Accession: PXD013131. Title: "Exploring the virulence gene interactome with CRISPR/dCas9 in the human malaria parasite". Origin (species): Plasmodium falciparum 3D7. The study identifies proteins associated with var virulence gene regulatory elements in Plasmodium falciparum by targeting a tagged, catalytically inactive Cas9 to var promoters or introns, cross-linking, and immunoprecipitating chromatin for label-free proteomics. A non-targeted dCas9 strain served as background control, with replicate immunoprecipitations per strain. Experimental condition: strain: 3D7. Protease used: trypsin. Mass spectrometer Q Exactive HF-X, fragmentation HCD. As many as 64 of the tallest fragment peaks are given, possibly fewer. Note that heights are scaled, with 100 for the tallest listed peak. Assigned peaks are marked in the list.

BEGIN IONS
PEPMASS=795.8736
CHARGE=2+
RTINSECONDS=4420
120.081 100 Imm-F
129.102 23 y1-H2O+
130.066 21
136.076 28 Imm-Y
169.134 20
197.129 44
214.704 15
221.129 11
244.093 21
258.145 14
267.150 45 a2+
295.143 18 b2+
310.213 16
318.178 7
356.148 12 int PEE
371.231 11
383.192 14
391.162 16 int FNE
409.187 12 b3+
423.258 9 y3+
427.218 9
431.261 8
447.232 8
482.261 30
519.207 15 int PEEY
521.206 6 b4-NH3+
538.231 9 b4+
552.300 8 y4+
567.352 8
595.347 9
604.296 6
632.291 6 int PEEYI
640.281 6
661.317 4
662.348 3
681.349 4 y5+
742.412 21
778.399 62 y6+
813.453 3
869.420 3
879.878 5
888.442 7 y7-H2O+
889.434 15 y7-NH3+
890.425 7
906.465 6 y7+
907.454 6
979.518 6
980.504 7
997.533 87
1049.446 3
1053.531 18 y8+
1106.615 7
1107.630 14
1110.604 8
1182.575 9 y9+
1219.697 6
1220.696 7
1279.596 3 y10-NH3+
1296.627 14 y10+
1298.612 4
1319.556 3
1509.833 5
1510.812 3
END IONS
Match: FFNEFQPEEYIK (0.99)
Formula: C77H103N15O22; Bonds covered: 8 of 11; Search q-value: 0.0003; Protein: Ribosome biogenesis protein MRT4, putative (PF3D7_1367600, Q8ID32); Location: 119-130; Organism: Plasmodium falciparum; Observed mass: 1589.733 Da
Probable second peptide in the scan: GDLPVIPSAPVDLNGK [z=2] - 318.18 [y3+], 383.19 [b4+], 431.26 [y4+], 482.26 [b5+], 595.35 [b6+], 742.41 [y7+], 813.45 [y8+], 997.53 [y10+]